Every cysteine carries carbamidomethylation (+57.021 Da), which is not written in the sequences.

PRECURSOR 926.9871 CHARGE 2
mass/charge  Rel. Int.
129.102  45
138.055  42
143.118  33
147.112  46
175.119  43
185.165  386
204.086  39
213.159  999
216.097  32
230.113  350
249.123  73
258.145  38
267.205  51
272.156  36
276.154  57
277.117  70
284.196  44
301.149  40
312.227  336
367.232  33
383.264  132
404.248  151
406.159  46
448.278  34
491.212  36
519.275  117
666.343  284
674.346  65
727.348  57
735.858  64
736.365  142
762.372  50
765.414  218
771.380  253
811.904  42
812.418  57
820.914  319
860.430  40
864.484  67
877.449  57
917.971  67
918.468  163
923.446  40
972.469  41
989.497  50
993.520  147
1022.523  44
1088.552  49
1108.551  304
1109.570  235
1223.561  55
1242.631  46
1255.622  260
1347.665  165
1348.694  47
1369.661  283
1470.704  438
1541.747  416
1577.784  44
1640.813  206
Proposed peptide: VLVATNFDEVVFDKEK 99%
Formula: C85H133N19O27
Precursor error: -1.2 ppm
Explained intensity: 77%
Backbone bonds with an ion: 15 of 15
Taxon: Nezara viridula
Measured neutral mass: 1851.960 Da
Residues the ladder does not order: none
Matched peaks: 147.11 -> y1 +K; 276.15 -> y2 +E; 404.25 -> y3 +K; 519.28 -> y4 +D; 666.34 -> y5 +F; 765.41 -> y6 +V; 864.48 -> y7 +V; 993.52 -> y8 +E; 1108.55 -> y9 +D; 1255.62 -> y10 +F; 1369.66 -> y11 +N; 1470.70 -> y12 +T; 735.86 -> y12 2+; 1541.75 -> y13 +A; 771.38 -> y13 2+; 1640.81 -> y14 +V; 820.91 -> y14 2+; 877.45 -> y15 2+ +L; 213.16 -> b2 +VL; 312.23 -> b3 +V; 383.26 -> b4 +A; 989.50 -> b9; 1088.55 -> b10 +V; 129.10 -> y1-H2O; 258.15 -> y2-H2O; 727.35 -> y12-NH3 2+; 762.37 -> y13-H2O 2+; 811.90 -> y14-H2O 2+; 972.47 -> b9-NH3; 185.17 -> a2; 917.97 -> prec-H2O 2+; 918.47 -> prec-NH3 2+; 216.10 -> int(TN); 284.20 -> int(LVA); 491.21 -> int(FDEV)

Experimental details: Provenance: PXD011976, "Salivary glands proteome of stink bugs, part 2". The sample was taken from Nezara viridula. Recorded for this sample: material: salivary glands; sex and stage: mature female; extract: soluble protein extract, trypsin digest. Enzymatic digestion was performed using trypsin. Instrument: Q Exactive Plus.